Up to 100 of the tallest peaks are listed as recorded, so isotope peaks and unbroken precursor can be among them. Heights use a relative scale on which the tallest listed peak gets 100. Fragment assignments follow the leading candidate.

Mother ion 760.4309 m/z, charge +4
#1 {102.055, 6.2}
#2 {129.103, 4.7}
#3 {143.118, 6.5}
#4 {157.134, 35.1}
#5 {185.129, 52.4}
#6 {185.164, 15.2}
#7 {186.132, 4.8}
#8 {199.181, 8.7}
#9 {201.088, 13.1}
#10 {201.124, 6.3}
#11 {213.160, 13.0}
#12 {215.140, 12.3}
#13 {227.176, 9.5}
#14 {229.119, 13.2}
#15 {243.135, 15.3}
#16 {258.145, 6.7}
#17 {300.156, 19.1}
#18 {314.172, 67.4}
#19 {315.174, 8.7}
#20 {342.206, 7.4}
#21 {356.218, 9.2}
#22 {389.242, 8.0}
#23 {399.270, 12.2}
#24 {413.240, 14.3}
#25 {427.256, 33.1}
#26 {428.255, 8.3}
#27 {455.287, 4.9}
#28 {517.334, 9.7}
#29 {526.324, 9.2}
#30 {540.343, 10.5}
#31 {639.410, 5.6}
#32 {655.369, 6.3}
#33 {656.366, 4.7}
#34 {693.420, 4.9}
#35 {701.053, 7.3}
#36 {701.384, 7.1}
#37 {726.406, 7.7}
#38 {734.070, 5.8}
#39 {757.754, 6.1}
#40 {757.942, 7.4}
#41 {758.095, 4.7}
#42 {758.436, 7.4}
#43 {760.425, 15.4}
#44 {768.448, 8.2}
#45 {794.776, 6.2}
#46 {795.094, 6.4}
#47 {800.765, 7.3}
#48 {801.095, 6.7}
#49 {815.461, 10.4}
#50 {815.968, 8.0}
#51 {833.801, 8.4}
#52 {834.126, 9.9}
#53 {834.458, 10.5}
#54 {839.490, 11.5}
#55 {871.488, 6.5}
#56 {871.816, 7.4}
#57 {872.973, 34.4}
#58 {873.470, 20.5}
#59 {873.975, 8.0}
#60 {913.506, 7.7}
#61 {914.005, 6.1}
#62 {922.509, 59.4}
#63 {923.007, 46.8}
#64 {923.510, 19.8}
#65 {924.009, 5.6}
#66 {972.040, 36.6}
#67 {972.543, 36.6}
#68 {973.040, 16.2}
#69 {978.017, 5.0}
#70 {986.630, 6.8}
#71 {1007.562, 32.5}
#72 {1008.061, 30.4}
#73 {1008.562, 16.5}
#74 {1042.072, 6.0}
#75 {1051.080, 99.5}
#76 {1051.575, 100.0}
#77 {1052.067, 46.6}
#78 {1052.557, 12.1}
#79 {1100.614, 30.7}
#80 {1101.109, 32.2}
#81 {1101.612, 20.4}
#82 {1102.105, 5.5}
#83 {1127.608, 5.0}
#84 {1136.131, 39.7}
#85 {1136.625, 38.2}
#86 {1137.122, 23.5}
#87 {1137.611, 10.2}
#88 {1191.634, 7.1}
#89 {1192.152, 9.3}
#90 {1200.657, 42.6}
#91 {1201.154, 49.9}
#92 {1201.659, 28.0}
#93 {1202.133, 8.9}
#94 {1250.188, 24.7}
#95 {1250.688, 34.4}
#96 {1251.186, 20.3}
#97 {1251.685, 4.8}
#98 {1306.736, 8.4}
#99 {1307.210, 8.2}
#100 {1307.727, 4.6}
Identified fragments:
m/z 389.242: y3
m/z 517.334: y4
m/z 986.630: y8
m/z 693.420: y12++
m/z 757.942: y13++
m/z 815.461: y14++
m/z 872.973: y15++
m/z 922.509: y16++
m/z 972.040: y17++
m/z 1007.562: y18++
m/z 1051.080: y19++
m/z 701.053: y19+++
m/z 1100.614: y20++
m/z 734.070: y20+++
m/z 1136.131: y21++
m/z 757.754: y21+++
m/z 1200.657: y22++
m/z 800.765: y22+++
m/z 1250.188: y23++
m/z 833.801: y23+++
m/z 1306.736: y24++
m/z 871.488: y24+++
m/z 185.129: b2
m/z 314.172: b3
m/z 427.256: b4
m/z 540.343: b5
m/z 639.410: b6
m/z 768.448: b7
m/z 839.490: b8
m/z 129.103: y1-H2O
m/z 258.145: y2-H2O
m/z 913.506: y16-H2O++
m/z 1042.072: y19-H2O++
m/z 1127.608: y21-NH3++
m/z 1191.634: y22-H2O++
m/z 1192.152: y22-NH3++
m/z 157.134: a2
m/z 185.164: IV-CO internal
m/z 199.181: II-CO internal
m/z 201.088: AE internal
m/z 201.124: VE-CO internal
m/z 213.160: IV internal
m/z 215.140: EI-CO internal
m/z 227.176: II internal
m/z 229.119: VE internal
m/z 243.135: EI internal
m/z 300.156: VEA internal
m/z 342.206: IVE internal
m/z 356.218: EII internal
m/z 413.240: IVEA internal
m/z 455.287: EIIV internal
m/z 102.055: imm. E
m/z 186.132: b2 iso1
m/z 315.174: b3 iso1
m/z 701.384: y19+++ iso1
m/z 758.095: y21+++ iso1
m/z 758.436: y21+++ iso2
m/z 801.095: y22+++ iso1
m/z 815.968: y14++ iso1
m/z 871.816: y24+++ iso1
m/z 873.470: y15++ iso1
m/z 873.975: y15++ iso2
m/z 914.005: y16-H2O++ iso1
m/z 923.007: y16++ iso1
m/z 923.510: y16++ iso2
m/z 924.009: y16++ iso3
m/z 972.543: y17++ iso1
m/z 973.040: y17++ iso2
m/z 1008.061: y18++ iso1
m/z 1008.562: y18++ iso2
m/z 1051.575: y19++ iso1
m/z 1052.067: y19++ iso2
m/z 1101.109: y20++ iso1
m/z 1101.612: y20++ iso2
m/z 1102.105: y20++ iso3
m/z 1136.625: y21++ iso1
m/z 1137.122: y21++ iso2
m/z 1201.154: y22++ iso1
m/z 1201.659: y22++ iso2
m/z 1250.688: y23++ iso1
m/z 1251.186: y23++ iso2
m/z 1251.685: y23++ iso3
Ranking:
1. LAEIIVEAVSAVVDDEGKVDKDLIKIEK (99%)
Mods: none
Molecular formula: C135H232N32O46
Theoretical neutral mass: 3037.6798 Da
Share of listed intensity explained: 91%
Backbone bonds with an ion: 18 of 27
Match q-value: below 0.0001
Stretches of unproven order: L1-A2, G17-D20, K21-I24, I26-K28

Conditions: The study covers Nitratidesulfovibrio vulgaris str. Hildenborough and Methanococcus maripaludis S2. The sample: treatment: monoculture; material: whole cells; medium: CCMA medium, anaerobic, 37 °C; time: stationary phase. Digest: trypsin. The measurements used Orbitrap Exploris 480 as the mass spectrometer and HCD for fragmentation.